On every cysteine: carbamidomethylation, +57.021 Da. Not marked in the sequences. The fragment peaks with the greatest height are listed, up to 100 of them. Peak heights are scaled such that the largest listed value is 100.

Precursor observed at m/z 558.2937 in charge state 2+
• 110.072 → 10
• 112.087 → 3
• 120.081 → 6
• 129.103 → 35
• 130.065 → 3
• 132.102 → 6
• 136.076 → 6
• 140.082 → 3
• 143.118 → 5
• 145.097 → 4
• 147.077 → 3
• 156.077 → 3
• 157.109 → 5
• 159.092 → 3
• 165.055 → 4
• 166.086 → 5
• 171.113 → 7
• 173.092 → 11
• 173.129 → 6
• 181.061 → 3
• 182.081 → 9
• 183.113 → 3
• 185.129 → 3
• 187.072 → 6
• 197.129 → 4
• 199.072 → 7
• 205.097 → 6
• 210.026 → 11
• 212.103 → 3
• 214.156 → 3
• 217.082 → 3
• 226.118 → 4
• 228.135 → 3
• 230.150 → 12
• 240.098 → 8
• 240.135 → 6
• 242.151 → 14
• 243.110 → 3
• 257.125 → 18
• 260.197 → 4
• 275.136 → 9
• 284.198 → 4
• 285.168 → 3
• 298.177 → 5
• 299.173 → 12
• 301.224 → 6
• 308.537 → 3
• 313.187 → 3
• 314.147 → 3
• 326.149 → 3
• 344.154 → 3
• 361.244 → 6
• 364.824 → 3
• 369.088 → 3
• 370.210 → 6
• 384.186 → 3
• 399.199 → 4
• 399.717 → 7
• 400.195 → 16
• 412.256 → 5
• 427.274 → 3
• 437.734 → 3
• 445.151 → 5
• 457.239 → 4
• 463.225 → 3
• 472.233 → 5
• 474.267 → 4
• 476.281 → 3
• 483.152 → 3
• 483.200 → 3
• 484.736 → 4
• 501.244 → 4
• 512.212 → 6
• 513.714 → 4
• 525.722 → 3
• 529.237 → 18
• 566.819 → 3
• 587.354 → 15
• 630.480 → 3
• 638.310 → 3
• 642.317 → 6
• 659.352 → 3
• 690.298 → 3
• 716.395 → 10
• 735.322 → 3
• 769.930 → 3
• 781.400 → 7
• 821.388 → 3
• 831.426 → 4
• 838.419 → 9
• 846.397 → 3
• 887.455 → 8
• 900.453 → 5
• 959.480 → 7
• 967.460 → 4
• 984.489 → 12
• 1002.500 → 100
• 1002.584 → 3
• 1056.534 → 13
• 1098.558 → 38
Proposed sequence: RQDEIRGEL 99%
PTMs: none
Elemental formula: C45H78N16O17
Error: -0.2 ppm
Cleavages seen: 7 of 8
From protein: Ig-like domain-containing protein (mrps-27, G5ECC9)
Location: 372-380
Measured neutral mass: 1114.573 Da
Order not fixed by the main ion series: G7-E8
Identified fragments: 112.087 immonium R-NH3, 132.102 y1, 285.168 b2, 399.717 b6 2+, 400.195 b3, 457.239 y4-NH3, 474.267 y4, 501.244 a4, 512.212 b4-NH3, 529.237 b4, 587.354 y5, 642.317 b5, 716.395 y6, 781.400 b6-NH3, 831.426 y7, 838.419 b7-NH3, 959.480 y8, 967.460 b8-NH3, 984.489 b8

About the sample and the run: The analysed material came from Caenorhabditis elegans. Conditions of this sample: strain: syp-4::ha(ie29); gfp::cosa-1(meIs8); genotype: HA-tagged SYP-4, GFP-tagged COSA-1; material: meiotic nuclei from germline; time: young adult (48 hours after L1); medium: peptone-enriched nematode growth medium with E. coli OP50; treatment: bait: anti-HA antibody (SYP-4::HA); extract: anti-HA immunoprecipitation, in-gel digestion. enzyme=chymotrypsin.